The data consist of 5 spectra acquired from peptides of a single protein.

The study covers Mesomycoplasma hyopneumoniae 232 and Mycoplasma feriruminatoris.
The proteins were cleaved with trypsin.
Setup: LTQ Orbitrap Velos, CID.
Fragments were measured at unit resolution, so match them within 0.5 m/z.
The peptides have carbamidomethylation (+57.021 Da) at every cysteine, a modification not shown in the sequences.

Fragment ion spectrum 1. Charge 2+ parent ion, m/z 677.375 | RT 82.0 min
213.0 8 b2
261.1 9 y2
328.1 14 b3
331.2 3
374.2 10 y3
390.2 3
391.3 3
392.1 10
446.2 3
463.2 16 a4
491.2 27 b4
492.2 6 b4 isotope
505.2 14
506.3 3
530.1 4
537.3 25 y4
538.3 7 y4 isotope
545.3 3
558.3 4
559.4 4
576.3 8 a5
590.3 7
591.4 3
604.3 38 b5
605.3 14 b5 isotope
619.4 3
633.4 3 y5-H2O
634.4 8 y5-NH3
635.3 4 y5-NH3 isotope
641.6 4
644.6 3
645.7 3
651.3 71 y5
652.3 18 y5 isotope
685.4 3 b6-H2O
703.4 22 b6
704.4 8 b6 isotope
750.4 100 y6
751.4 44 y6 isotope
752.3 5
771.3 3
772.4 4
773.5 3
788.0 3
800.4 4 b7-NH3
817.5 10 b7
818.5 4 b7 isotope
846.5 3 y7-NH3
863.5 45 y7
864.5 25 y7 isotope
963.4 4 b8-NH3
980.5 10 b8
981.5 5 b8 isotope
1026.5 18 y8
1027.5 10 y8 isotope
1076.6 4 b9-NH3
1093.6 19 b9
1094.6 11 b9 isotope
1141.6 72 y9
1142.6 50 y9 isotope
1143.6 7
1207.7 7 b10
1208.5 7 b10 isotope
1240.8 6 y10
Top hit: IVDYLVNYINK
Estimated probability: 99%
Competing matches: n/a

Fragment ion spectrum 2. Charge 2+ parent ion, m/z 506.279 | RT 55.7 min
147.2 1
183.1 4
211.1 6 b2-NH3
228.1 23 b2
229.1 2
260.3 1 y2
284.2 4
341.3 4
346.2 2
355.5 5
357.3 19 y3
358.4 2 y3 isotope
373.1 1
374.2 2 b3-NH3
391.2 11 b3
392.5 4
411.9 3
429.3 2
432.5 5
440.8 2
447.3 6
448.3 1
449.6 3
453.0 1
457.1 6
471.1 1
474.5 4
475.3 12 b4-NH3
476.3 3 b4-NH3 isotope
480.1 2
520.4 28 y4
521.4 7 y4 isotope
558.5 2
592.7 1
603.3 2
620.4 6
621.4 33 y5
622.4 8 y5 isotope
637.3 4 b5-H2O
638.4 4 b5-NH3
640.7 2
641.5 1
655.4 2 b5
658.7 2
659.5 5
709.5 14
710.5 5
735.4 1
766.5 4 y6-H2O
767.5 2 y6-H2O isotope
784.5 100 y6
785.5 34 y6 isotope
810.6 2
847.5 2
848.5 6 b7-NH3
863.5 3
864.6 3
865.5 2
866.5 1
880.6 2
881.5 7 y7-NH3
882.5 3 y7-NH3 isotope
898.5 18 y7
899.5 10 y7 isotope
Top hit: INYTYPIK
Estimated probability: 99%
Competing matches: n/a

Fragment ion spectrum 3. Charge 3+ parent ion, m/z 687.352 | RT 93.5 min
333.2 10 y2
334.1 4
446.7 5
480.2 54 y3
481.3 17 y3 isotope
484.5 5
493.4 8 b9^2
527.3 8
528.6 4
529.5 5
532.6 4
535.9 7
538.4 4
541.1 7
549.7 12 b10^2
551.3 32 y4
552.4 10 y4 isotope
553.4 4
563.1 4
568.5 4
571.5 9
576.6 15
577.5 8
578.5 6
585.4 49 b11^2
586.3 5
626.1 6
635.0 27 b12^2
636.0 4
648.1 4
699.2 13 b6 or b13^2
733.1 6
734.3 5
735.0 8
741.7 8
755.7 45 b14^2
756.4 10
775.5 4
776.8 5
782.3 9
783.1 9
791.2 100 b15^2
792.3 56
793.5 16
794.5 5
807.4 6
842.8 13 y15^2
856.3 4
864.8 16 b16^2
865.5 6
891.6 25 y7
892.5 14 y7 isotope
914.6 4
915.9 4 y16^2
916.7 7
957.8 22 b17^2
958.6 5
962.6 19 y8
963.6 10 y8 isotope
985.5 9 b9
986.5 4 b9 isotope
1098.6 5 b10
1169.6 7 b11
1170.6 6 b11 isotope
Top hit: DNFANHSQALAVQIAFWK
Estimated probability: 99%
Competing matches: n/a

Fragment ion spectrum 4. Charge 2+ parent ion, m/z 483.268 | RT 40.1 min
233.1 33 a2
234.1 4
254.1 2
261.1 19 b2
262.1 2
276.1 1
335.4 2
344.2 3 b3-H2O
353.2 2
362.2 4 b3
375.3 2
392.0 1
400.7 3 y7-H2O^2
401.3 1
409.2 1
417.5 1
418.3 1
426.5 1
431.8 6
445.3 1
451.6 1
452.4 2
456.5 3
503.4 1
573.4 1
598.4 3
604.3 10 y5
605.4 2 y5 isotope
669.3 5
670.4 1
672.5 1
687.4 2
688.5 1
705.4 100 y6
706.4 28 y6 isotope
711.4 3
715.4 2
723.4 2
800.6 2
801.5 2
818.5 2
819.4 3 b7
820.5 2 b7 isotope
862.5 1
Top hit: FITTQVEK
Estimated probability: 99%
Competing matches: n/a

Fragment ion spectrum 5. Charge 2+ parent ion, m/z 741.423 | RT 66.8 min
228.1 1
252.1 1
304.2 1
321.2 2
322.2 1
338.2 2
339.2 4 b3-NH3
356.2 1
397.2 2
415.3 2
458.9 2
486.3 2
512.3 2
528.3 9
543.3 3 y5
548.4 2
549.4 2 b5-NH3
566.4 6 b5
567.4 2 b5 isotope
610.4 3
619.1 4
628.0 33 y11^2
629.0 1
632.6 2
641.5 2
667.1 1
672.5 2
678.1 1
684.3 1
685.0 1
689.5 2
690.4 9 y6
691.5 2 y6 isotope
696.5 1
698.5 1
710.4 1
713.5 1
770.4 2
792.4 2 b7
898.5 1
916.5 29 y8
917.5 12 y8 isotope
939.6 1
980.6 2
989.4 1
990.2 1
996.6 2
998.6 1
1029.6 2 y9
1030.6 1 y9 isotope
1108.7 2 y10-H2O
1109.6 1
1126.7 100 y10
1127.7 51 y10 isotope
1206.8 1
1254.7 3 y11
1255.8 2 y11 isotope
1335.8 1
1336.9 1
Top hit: NLKPIPEFGPIEK
Estimated probability: 99%
Competing matches: n/a

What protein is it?
Acetate kinase (ackA, Q600F0, Mesomycoplasma hyopneumoniae).

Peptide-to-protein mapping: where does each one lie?
DNFANHSQALAVQIAFWK (56-73), INYTYPIK (157-164), FITTQVEK (185-192), IVDYLVNYINK (306-316), NLKPIPEFGPIEK (359-371).

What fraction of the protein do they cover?
That is 58 of 402 residues, so 14%.